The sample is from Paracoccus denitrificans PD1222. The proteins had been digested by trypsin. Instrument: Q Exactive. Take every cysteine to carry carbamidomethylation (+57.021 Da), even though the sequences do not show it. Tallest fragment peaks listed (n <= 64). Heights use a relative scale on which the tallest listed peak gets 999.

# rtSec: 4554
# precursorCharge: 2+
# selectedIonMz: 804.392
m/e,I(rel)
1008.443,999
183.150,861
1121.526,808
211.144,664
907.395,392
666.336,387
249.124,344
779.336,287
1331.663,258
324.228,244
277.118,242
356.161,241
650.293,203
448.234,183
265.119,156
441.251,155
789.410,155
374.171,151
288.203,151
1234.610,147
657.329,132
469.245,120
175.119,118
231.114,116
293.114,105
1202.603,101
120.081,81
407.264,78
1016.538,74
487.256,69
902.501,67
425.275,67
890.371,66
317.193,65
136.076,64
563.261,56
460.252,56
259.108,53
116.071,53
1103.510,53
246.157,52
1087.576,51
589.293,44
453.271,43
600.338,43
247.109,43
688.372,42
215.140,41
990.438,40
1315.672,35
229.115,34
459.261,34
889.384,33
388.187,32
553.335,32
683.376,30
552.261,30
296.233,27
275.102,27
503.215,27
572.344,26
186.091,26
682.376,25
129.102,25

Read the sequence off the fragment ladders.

The precursor sits at m/z 804.392 with charge 2+, so the neutral mass is 1606.769 Da.

y ions in order from the C-terminus, measured from water plus a proton (19.018):
y1 175.119: +156.101 = R
y2 246.157: +71.038 = A
y3 317.193: +71.036 = A
y4 448.234: +131.041 = M
y5 563.261: +115.027 = D
y6 650.293: +87.032 = S
y7 779.336: +129.043 = E
y8 907.395: +128.059 = Q
y9 1008.443: +101.048 = T
y10 1121.526: +113.083 = L/I
y11 1234.610: +113.084 = L/I
y12 1331.663: +97.053 = P
Delta mass, final y ion to intact peptide (MH+): 276.11 = a mass that would fit E + F

The b-ion series, read from the N-terminus, with a start of 1.007 (one proton):
b2 277.118: +276.111 = a mass that would fit E + F
b3 374.171: +97.053 = P
b4 487.256: +113.085 = L/I
b5 600.338: +113.082 = L/I

Reading, N- to C-terminus: {276.111}PLLTQESDMAAR (unresolved stretches are given as masses). Leu and Ile weigh the same, so both are written L.

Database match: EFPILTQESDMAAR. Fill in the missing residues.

Gap 276.111 -> EF (276.111)
Calculated mass 1606.766 Da; observed 1606.769 Da.

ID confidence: 99%
Peaks accounted for: 120.081 is Imm-F | 175.119 is y1 | 183.150 is PI-CO internal | 211.144 is PI internal | 215.140 is LT internal | 246.157 is y2 | 249.124 is a2 | 259.108 is b2-H2O | 277.118 is b2 | 317.193 is y3 | 324.228 is PIL internal | 356.161 is b3-H2O | 374.171 is b3 | 425.275 is PILT internal | 448.234 is y4 | 459.261 is a4 | 469.245 is b4-H2O | 487.256 is b4 | 552.261 is y10-H2O^2 | 553.335 is PILTQ internal | 563.261 is y5 | 572.344 is a5 | 600.338 is b5 | 650.293 is y6 | 657.329 is y12-H2O^2 | 666.336 is y12^2 | 682.376 is PILTQE internal | 683.376 is b6-H2O | 779.336 is y7 | 889.384 is y8-H2O | 890.371 is y8-NH3 | 907.395 is y8 | 990.438 is y9-H2O | 1008.443 is y9 | 1103.510 is y10-H2O | 1121.526 is y10 | 1234.610 is y11 | 1331.663 is y12
Probable second peptide in the scan: EYIDANLTVEGDLR (2+), giving 288.203 is y2 | 293.114 is b2 | 460.252 is y4 | 589.293 is y5 | 789.410 is y7 | 1016.538 is y9 | 1087.576 is y10 | 1202.603 is y11